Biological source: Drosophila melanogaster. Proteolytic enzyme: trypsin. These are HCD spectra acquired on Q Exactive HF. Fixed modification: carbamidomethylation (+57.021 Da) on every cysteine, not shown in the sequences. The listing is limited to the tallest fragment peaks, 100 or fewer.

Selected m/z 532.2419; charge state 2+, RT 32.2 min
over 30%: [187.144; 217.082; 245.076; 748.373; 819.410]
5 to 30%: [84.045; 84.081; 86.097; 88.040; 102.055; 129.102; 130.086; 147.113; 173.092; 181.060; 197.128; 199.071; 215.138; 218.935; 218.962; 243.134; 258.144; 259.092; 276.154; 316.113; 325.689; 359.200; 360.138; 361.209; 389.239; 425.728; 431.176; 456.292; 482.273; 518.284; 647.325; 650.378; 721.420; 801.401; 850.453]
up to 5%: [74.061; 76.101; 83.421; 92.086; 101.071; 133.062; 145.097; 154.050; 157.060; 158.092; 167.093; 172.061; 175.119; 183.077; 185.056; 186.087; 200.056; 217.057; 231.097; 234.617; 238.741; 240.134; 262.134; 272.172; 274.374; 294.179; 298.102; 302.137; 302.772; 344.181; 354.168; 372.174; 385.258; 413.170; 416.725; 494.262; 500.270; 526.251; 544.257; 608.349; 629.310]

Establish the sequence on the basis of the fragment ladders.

From precursor m/z 532.2419 and charge 2+, the neutral mass comes to 1062.469 Da.

Series: y; read from: C-terminus; start: water plus a proton (19.018):
y1 147.113: +128.095 = K
y2 276.154: +129.041 = E
y3 389.239: +113.085 = L/I
y4 518.284: +129.045 = E
y5 647.325: +129.041 = E
y6 748.373: +101.048 = T
y7 819.410: +71.037 = A
From the last y ion to the whole peptide (MH+): 244.07 = perhaps D + E (order unknown)

b ladder from the N-terminus, baseline proton = 1.007:
b2 245.076: +244.069 = perhaps D + E, or M(+15.99) + P (order unknown)
b3 316.113: +71.037 = A

Combined: <244.069>ATEELEK. These steps give only the mass of each gap. Each L may be isoleucine.

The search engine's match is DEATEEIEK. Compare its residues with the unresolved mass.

244.069 Da is DE, whose residues add up to 244.070.
Calculated mass 1062.472 Da; observed 1062.469 Da.

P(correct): 0.99
Assigned peaks: y1 = 147.113; y2 = 276.154; y3 = 389.239; y4 = 518.284; y5 = 647.325; y6 = 748.373; y7 = 819.410; b2 = 245.076; b3 = 316.113; y1-H2O = 129.102; y1-NH3 = 130.086; y2-H2O = 258.144; y4-H2O = 500.270; y5-H2O = 629.310; y7-H2O = 801.401; b3-H2O = 298.102; a1 = 88.040; a2 = 217.082; int AT-CO = 145.097; int AT = 173.092; int EI-CO = 215.138; int TE = 231.097; int EI = 243.134; int EE = 259.092; int EAT = 302.137; int EEI-H2O = 354.168; int TEE = 360.138; int EEI = 372.174; int EATE = 431.176; immonium T = 74.061; immonium E-H2O = 84.045; immonium K-NH3 = 84.081; immonium L/I = 86.097; immonium E = 102.055